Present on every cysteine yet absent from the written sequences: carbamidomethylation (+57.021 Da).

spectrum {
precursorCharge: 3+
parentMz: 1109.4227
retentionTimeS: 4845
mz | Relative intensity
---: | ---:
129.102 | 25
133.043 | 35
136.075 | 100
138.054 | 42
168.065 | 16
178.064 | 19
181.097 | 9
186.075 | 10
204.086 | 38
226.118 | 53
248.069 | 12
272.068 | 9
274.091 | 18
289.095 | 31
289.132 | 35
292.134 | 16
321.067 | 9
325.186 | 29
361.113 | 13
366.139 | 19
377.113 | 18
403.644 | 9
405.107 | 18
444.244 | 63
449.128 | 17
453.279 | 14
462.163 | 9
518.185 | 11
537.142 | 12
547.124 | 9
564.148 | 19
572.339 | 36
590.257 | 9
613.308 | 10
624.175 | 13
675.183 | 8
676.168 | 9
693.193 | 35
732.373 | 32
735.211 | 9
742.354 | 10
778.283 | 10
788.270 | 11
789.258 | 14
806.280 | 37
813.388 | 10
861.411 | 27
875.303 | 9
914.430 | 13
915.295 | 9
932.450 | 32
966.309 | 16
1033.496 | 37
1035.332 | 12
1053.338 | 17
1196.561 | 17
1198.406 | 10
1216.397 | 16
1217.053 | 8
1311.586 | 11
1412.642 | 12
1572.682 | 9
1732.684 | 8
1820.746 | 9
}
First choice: CQCDELCSYYQSCCTDYTAECKPQVT
Confidence in the match: 0.99
Mods: only the fixed ones; Chemical formula: C133H200N36O52S6; Monoisotopic mass: 3325.2437 Da; Error: +0.8 ppm; Protein match: Vitronectin (VTN, P04004); Protein positions: 38-63; Organism: Homo sapiens; Neutral mass: 3325.246 Da; Residues whose order the peaks leave open: C1-Q2, Y10-S12, P23-T26
Annotated peaks:
136.075 Imm-Y
444.244 y_4
226.118 internal PQ
1033.496 y_9
806.280 b_6
572.339 y_5
693.193 b_5
289.132 internal CK
133.043 a_1
732.373 y_6
932.450 y_8
289.095 b_2
325.186 internal PQV
861.411 y_7
564.148 b_4
377.113 internal CTD
405.107 internal CDE
1196.561 y_10
1053.338 b_8
449.128 b_3
1216.397 b_9
966.309 b_7
789.258 b_6-NH3
453.279 internal KPQV
914.430 y_8-H2O
537.142 internal CCTD
1035.332 b_8-H2O
1412.642 y_12
248.069 internal CS
1311.586 y_11
788.270 b_6-H2O
1198.406 b_9-H2O
778.283 a_6
1572.682 y_13
272.068 b_2-NH3
676.168 b_5-NH3
462.163 internal TAEC
547.124 b_4-NH3
321.067 internal CC
1732.684 y_14
675.183 b_5-H2O

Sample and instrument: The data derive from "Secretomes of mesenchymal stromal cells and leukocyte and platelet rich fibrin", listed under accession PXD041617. Species: Homo sapiens. Sample conditions: material: L-PRF conditioned medium; extract: conditioned medium, 3 kDa ultrafiltration. Protein digestion was performed with trypsin. Instrument and fragmentation method: LTQ Orbitrap Elite, HCD.